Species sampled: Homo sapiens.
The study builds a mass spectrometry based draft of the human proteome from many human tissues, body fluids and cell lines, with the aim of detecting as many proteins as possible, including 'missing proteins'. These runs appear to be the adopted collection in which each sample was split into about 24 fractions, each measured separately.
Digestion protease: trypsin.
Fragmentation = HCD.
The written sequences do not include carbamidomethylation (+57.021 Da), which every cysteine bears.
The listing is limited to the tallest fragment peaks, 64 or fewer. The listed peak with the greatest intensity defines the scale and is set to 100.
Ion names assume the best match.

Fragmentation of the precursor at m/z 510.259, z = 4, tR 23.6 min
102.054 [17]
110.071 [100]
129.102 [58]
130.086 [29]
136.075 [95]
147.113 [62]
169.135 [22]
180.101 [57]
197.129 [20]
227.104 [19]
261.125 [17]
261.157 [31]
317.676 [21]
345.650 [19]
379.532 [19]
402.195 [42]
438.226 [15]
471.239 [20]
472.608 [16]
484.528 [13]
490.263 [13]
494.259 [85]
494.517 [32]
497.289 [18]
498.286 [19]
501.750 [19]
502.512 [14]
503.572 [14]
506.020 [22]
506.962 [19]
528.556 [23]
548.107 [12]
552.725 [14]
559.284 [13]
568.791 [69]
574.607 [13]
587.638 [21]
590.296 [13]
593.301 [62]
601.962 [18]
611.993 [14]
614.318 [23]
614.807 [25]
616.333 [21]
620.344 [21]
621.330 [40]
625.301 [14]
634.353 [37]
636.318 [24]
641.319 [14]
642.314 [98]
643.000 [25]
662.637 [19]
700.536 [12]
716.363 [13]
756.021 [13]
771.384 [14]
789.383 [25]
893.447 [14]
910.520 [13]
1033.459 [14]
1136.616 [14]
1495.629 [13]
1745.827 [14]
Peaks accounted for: {"110.071": "H immonium", "642.314": "y15(3+)", "136.075": "Y immonium", "494.259": "precursor-CH4SO(4+)", "568.791": "y9(2+)", "147.113": "y1", "593.301": "b14(3+)", "129.102": "y1-H2O", "402.195": "b6(2+)", "634.353": "y5", "261.157": "y2", "130.086": "y1-NH3", "317.676": "y5(2+)", "197.129": "b2-CH4SO", "379.532": "y9(3+)", "227.104": "internal PE", "497.289": "y4", "261.125": "b2", "102.054": "E immonium", "771.384": "b12(2+)", "893.447": "y7-NH3"}
Ranking:
1. LM[+15.9949]QEREVPEYLHHVNK 99%
Mods: oxidation on M2; Elemental formula: C89H140N26O27S; Intensity explained: 54%; Bond coverage: 8 of 15; Measured neutral mass: 2037.007 Da; Residues the ladder does not order: Q3-E6, P8-L11, H13-V14